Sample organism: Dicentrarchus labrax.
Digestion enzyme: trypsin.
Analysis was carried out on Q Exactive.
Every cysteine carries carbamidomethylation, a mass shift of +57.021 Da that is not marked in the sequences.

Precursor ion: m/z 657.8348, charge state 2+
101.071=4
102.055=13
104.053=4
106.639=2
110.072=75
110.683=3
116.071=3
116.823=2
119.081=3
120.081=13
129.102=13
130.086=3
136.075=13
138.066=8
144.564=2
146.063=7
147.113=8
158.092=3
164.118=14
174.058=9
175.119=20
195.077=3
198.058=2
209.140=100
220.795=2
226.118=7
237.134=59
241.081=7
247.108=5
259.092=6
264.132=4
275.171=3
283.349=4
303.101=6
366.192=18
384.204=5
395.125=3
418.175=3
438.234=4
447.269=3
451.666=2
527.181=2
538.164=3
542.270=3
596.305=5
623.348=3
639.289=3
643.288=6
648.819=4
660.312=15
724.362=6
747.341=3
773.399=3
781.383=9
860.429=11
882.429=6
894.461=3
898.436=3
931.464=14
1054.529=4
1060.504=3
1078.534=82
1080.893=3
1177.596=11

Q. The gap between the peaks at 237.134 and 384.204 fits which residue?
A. Difference 147.070, in line with phenylalanine (F) (residue mass 147.068).

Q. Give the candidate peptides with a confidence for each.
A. HVFASLPQMER
Match confidence: very strong, 99%

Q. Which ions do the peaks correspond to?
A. 175.119 [y1 +R], 660.312 [y5], 773.399 [y6 +L], 860.429 [y7 +S], 931.464 [y8 +A], 1078.534 [y9 +F], 1177.596 [y10 +V], 237.134 [b2 +HV], 384.204 [b3 +F], 542.270 [b5 +AS], 158.092 [y1-NH3], 418.175 [y3-NH3], 643.288 [y5-NH3], 366.192 [b3-H2O], 209.140 [a2], 226.118 [int PQ], 101.071 [Imm-Q], 102.055 [Imm-E], 104.053 [Imm-M], 110.072 [Imm-H], 120.081 [Imm-F]

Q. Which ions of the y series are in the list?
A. y1, y5, y6, y7, y8, y9 and y10.

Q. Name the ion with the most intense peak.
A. m/z 209.140 represents a2, namely the first 2 residues (HV), charge 1+, minus CO.

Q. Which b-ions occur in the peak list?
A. b2, b3 and b5.